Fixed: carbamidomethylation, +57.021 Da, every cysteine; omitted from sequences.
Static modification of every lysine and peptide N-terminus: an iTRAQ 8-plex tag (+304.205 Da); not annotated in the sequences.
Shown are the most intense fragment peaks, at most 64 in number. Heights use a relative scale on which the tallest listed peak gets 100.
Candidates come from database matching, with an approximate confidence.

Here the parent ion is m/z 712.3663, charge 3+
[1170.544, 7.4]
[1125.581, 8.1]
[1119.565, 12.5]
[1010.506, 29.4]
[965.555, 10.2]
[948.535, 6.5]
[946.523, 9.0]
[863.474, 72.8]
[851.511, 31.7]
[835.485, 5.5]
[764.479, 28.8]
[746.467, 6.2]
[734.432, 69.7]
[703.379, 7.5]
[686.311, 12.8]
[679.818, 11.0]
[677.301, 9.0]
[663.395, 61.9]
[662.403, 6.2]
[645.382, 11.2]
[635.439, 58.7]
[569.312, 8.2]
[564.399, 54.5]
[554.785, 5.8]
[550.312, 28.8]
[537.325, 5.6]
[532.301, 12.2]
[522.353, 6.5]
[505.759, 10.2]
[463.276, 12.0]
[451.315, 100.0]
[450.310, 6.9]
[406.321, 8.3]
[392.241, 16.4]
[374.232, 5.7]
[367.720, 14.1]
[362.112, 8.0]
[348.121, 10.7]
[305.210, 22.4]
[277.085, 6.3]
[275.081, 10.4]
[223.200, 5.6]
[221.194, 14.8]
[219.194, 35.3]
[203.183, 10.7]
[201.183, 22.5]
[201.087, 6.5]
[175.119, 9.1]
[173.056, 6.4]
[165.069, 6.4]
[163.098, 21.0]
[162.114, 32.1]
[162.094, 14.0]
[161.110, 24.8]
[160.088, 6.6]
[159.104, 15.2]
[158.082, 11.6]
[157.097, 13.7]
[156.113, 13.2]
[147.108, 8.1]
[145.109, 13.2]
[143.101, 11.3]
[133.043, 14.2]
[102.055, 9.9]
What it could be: {"SASLAEM(+15.99)CNSEALK": "secure, 99%"}
Mods: oxidation on M7
Calculated monoisotopic mass: 2134.0860 Da
Error: -4.2 ppm
Share of listed intensity explained: 63%
Bond coverage: 13 of 13
Residues the ladder does not order: none
Peaks accounted for:
451.315	y1
564.399	y2
635.439	y3
764.479	y4
851.511	y5
965.555	y6
1125.581	y7
392.241	b1
463.276	b2
550.312	b3
663.395	b4
734.432	b5
863.474	b6
1010.506	b7
1170.544	b8
746.467	y4-H2O
374.232	y4-NH3^2
948.535	y6-NH3
554.785	y7-NH3^2
532.301	b3-H2O
645.382	b4-H2O
835.485	a6
201.087	internal AE
275.081	internal CN
277.085	internal EM(+15.99)
348.121	internal AEM(+15.99)
362.112	internal CNS
102.055	immonium E
133.043	immonium C(cam)
305.210	tag ion

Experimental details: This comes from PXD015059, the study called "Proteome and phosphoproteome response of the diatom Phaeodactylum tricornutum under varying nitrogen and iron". The sample was sourced from Phaeodactylum tricornutum. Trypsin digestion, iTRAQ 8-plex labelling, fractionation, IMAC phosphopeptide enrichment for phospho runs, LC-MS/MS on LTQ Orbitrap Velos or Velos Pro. The sample: material: cells. The digesting enzyme was trypsin. Recorded on LTQ Orbitrap Velos.